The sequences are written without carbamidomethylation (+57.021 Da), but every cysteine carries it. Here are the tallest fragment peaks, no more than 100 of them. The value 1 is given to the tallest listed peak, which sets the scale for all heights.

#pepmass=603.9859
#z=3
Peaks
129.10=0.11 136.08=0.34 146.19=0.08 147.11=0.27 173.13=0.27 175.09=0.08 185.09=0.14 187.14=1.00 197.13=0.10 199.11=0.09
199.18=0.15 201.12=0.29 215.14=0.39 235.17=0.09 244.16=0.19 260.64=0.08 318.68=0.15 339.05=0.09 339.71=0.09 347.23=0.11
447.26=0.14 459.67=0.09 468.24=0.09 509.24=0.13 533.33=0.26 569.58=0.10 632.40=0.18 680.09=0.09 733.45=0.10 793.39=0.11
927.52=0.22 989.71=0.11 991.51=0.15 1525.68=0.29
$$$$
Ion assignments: 147.11 -> y(1) +K; 347.23 -> y(3) +TV; 533.33 -> y(5) +SV; 632.40 -> y(6) +V; 733.45 -> y(7) +T; 201.12 -> b(2) +LS; 129.10 -> y(1)-H2O; 215.14 -> y(4)-NH3(2+); 173.13 -> a(2)
ID: LSSPVFNNAM(+15.99)TVSVTVK (prob. 0.90)
PTMs: oxidation on M10
Theoretical neutral mass: 1808.9342 Da
Species: Flavobacterium johnsoniae
Precursor neutral mass: 1808.936 Da

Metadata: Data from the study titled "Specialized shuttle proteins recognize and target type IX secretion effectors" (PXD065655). Sample from Flavobacterium johnsoniae. The sample: strain: CJ1827 (streptomycin-resistant derivative of ATCC 17061); material: cell lysate; medium: Casitone Yeast Extract (CYE); extract: anti-GFP co-immunoprecipitation after DSSO cross-linking. Digestion of the proteins employed trypsin. Which instrument? Q Exactive Plus. Where isotope peaks gave a fragment's charge, it was converted to its singly charged m/z.